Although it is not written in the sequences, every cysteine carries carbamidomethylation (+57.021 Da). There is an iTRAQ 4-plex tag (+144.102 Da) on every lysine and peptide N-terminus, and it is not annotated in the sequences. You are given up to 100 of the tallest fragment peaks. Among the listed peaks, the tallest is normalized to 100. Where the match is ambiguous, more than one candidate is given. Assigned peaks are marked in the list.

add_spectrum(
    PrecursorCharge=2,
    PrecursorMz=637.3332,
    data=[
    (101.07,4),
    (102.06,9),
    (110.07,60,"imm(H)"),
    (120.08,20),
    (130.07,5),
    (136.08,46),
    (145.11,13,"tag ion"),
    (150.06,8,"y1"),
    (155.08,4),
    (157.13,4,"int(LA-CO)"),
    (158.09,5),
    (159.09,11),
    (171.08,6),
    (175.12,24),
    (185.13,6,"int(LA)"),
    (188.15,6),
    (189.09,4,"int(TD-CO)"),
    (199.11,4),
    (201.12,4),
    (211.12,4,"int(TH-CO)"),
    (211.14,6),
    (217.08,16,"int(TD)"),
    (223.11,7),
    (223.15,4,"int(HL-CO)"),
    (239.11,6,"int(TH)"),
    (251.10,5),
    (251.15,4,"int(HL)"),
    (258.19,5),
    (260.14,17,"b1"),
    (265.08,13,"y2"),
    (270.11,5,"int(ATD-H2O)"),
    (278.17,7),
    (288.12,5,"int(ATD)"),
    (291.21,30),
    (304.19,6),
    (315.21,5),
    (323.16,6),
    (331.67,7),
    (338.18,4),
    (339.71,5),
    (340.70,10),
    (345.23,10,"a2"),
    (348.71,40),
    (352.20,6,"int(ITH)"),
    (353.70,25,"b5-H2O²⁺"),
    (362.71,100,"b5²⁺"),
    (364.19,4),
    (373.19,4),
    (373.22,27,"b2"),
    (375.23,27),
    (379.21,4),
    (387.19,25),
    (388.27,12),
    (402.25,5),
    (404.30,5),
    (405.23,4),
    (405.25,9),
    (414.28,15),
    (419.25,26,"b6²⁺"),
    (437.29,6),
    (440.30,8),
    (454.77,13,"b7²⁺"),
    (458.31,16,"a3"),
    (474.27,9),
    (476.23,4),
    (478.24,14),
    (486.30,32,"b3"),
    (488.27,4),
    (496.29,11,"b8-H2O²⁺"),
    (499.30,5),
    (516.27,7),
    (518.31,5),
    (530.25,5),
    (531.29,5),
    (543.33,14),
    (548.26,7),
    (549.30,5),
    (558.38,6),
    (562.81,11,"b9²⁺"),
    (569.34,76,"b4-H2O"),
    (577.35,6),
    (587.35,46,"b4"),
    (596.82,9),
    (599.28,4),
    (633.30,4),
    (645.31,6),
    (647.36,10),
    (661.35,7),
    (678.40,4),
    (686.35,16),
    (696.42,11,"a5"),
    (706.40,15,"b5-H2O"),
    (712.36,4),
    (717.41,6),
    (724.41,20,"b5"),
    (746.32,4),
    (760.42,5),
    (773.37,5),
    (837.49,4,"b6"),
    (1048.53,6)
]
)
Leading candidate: DLITHLATDM (high)
Modifications: only the fixed ones; Chemical formula: C52[13C]3H92N13[15N]O18S; Monoisotopic mass: 1272.6506 Da; Backbone bonds with an ion: 9 of 9; Protein: ADP-ribosylation factor-like 9 (Arl9, F7BE40); Protein positions: 162-171; Organism: Mus musculus; Neutral mass: 1272.652 Da

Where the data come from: The sample originates from Mus musculus. Conditions of this sample: material: sperm; itraq mix: Cmtm4 knockout and wild type. Proteolysis was carried out with trypsin. Acquired on Q Exactive.